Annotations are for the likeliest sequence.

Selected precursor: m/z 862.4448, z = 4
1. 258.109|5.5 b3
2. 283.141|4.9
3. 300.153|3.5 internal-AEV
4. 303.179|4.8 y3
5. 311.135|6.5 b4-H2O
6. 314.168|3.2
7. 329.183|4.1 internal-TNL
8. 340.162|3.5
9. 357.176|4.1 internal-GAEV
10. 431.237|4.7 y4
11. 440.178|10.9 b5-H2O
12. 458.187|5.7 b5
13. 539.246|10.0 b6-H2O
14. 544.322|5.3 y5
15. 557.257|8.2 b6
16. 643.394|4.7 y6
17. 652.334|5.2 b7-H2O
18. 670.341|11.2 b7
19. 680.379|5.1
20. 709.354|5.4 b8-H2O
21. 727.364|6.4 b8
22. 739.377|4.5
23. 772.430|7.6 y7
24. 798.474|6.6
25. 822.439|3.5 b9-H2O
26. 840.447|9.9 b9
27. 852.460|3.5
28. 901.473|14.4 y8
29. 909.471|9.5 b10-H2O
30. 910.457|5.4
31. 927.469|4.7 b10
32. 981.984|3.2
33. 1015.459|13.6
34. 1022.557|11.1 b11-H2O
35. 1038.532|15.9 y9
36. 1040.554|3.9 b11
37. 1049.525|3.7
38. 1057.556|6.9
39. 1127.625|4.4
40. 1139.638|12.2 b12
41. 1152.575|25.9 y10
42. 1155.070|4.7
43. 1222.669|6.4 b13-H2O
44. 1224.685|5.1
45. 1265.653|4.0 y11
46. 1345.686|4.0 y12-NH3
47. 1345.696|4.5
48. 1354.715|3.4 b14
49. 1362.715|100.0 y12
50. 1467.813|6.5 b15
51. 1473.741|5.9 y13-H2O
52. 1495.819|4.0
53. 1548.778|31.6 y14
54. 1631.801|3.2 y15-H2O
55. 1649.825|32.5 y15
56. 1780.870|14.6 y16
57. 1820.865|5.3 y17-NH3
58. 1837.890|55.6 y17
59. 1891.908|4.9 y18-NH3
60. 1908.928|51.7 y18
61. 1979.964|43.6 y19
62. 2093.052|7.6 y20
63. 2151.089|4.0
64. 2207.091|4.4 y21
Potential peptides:
1) EAGAEVLGLSLVTNLAAGMTGEPLNHEEVLQAGR (confidence 99%)
Modifications: none
Molecular formula: C147H244N42O51S
Calculated monoisotopic mass: 3445.7511 Da
Share of listed intensity explained: 87%
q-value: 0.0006
Protein match: Purine nucleoside phosphorylase (punA, A0ABY3Z032)
Measured neutral mass: 3445.750 Da
Order not shown by the fragments: E1-G3, A4-E5, G21-E22, A32-R34

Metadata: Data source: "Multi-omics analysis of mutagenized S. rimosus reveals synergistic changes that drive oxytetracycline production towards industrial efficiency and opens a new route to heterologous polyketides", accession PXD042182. The sample derives from Streptomyces rimosus subsp. rimosus. The sample: material: cells. Peptides were produced with trypsin as the protease. The measurements were made on Q Exactive HF. Where isotope peaks gave a fragment's charge, it was converted to its singly charged m/z.